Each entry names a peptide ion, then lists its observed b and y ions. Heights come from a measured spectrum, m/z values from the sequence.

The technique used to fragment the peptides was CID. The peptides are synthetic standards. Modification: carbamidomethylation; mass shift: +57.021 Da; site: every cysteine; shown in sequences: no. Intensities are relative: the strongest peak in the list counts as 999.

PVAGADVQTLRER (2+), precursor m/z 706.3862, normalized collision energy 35
268.166 Th, 72 "b3"
304.162 Th, 48 "y2"
325.187 Th, 36 "b4"
396.224 Th, 72 "b5"
401.730 Th, 24 "y6^2+"
451.264 Th, 999 "y7^2+"
460.263 Th, 48 "y3"
508.778 Th, 96 "y8^2+"
511.251 Th, 445 "b6"
544.296 Th, 36 "y9^2+"
554.809 Th, 12 "b11^2+"
572.807 Th, 72 "y10^2+"
573.347 Th, 120 "y4"
608.326 Th, 385 "y11^2+"
610.320 Th, 48 "b7"
619.330 Th, 24 "b12^2+"
657.860 Th, 229 "y12^2+"
674.394 Th, 144 "y5"
738.378 Th, 36 "b8"
802.453 Th, 60 "y6"
839.426 Th, 12 "b9"
901.521 Th, 770 "y7"
952.510 Th, 12 "b10"
1016.548 Th, 60 "y8"
1108.611 Th, 84 "b11"
1144.607 Th, 24 "y10"
1215.644 Th, 48 "y11"
1237.654 Th, 313 "b12"

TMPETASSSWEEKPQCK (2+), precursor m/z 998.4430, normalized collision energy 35
307.143 Th, 20 "y2"
532.255 Th, 180 "y4"
660.350 Th, 90 "y5"
718.827 Th, 10 "y12^2+"
769.351 Th, 60 "y13^2+"
789.392 Th, 60 "y6"
805.340 Th, 10 "b8"
833.872 Th, 20 "y14^2+"
882.399 Th, 999 "y15^2+"
918.435 Th, 70 "y7"
925.390 Th, 20 "b16^2+"
947.919 Th, 10 "y16^2+"
1104.514 Th, 80 "y8"
1191.546 Th, 50 "y9"
1207.494 Th, 20 "b11"
1278.578 Th, 80 "y10"
1336.536 Th, 30 "b12"
1365.610 Th, 120 "y11"
1436.647 Th, 60 "y12"
1464.631 Th, 80 "b13"
1537.695 Th, 30 "y13"
1763.791 Th, 20 "y15"

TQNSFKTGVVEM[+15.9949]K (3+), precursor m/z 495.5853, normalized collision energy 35
212.099 Th, 20 "y3^2+"
230.114 Th, 130 "b2"
261.633 Th, 20 "y4^2+"
294.148 Th, 40 "y2"
390.202 Th, 30 "y7^2+"
404.203 Th, 20 "b7^2+"
423.191 Th, 30 "y3"
431.188 Th, 10 "b4"
432.714 Th, 10 "b8^2+"
454.250 Th, 20 "y8^2+"
482.248 Th, 20 "b9^2+"
522.259 Th, 100 "y4"
527.784 Th, 50 "y9^2+"
571.300 Th, 120 "y10^2+"
578.257 Th, 20 "b5"
596.304 Th, 60 "b11^2+"
621.328 Th, 30 "y5"
628.321 Th, 999 "y11^2+"
669.822 Th, 10 "b12^2+"
678.349 Th, 40 "y6"
692.350 Th, 30 "y12^2+"
706.352 Th, 20 "b6"
779.397 Th, 30 "y7"
963.489 Th, 10 "b9"